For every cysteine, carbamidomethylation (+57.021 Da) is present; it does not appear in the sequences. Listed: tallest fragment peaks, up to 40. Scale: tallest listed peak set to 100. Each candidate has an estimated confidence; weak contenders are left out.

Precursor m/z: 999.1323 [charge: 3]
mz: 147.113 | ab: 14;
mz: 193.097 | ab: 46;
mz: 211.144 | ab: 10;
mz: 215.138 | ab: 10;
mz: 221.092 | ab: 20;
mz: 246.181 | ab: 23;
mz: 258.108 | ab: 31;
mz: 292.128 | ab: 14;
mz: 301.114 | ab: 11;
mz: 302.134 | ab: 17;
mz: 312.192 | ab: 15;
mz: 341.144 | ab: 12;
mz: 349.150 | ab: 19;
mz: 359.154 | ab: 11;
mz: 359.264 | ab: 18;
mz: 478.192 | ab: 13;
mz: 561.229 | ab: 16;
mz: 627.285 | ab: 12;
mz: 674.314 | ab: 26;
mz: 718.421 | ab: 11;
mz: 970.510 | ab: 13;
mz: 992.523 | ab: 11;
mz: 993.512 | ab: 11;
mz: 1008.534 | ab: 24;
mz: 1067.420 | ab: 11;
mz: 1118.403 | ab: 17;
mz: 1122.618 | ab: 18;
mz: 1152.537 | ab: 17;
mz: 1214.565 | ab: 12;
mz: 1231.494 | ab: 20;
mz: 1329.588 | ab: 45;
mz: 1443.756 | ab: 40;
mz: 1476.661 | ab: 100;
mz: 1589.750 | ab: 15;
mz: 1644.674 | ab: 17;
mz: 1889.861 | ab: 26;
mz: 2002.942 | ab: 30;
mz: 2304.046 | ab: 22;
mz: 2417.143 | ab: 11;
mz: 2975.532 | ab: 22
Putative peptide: GYQETISDVLNDAIFDEDHDEMVIVK - 0.99
Backbone bonds with an ion: 16 of 25; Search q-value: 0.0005; Protein match: GTP cyclohydrolase 1 (Gch1, G3H7B8); Measured neutral mass: 2994.375 Da; Stretches of unproven order: G1-Y2, S7-V9, N11-A13, E17-D18, H19-D20, E21-V23
Peak assignments:
1476.661 y12
193.097 a2
1329.588 y11
258.108 internal-QE
2002.942 y17
1889.861 y16
674.314 b6-H2O
246.181 y2
2304.046 y20
221.092 b2
349.150 b3
359.264 y3
302.134 internal-SDV
1152.537 y20^2
561.229 b5-H2O
1589.750 y13
147.113 y1
292.128 internal-YQ
970.510 y8
478.192 b4
1214.565 y10
341.144 internal-QET-H2O
718.421 y6
301.114 internal-NDA
2417.143 y21
359.154 internal-QET
215.138 internal-TI

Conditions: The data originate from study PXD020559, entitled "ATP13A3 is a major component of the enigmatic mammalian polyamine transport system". The sample was prepared from Cricetulus griseus. Recorded for this sample: strain: CHO cells; material: cells; extract: membrane fraction. Peptides were produced with trypsin as the protease. Which instrument? Q Exactive HF. Multiply charged fragments may be listed at their singly charged m/z, since the data were charge-deconvoluted.